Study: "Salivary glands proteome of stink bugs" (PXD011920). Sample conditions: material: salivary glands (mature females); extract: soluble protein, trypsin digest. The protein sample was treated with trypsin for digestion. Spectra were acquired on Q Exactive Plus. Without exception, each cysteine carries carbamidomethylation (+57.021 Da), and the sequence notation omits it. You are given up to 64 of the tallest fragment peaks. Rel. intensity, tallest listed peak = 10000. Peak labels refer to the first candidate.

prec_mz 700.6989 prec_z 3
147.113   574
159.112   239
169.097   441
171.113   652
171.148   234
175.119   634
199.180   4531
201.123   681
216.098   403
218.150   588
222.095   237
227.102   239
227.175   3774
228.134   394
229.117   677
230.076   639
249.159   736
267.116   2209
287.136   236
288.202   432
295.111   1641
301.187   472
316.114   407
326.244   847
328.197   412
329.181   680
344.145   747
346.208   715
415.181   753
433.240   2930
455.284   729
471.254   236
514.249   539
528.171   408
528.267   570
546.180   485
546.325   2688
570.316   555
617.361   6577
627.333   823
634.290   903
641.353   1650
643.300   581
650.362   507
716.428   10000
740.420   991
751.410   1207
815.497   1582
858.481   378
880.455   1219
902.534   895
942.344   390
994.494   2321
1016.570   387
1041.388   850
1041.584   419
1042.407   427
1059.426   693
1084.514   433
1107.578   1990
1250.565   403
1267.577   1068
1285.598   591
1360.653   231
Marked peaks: 147.113 y1, 218.150 y2, 346.208 y3, 433.240 y4, 546.325 y5, 617.361 y6, 716.428 y7, 815.497 y8, 902.534 y9, 1016.570 y10, 227.175 b2, 326.244 b3, 455.284 b4, 570.316 b5, 641.353 b6, 740.420 b7, 1084.514 b10, 1285.598 b12, 201.123 y2-NH3, 328.197 y3-H2O, 329.181 y3-NH3, 1267.577 b12-H2O, 199.180 a2, 171.113 int(AV), 216.098 int(SQ), 229.117 int(VE), 230.076 int(ND), 287.136 int(SQA), 316.114 int(EDA), 344.145 int(VED), 415.181 int(VEDA)
Top hit: LIVEDAVNDDNSVVALSQAK, 99%
Calculated monoisotopic mass: 2099.0746 Da
Explained intensity: 67%
Cleavages seen: 16 of 19
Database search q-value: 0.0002
Measured neutral mass: 2099.075 Da
Residues whose order the peaks leave open: N8-D10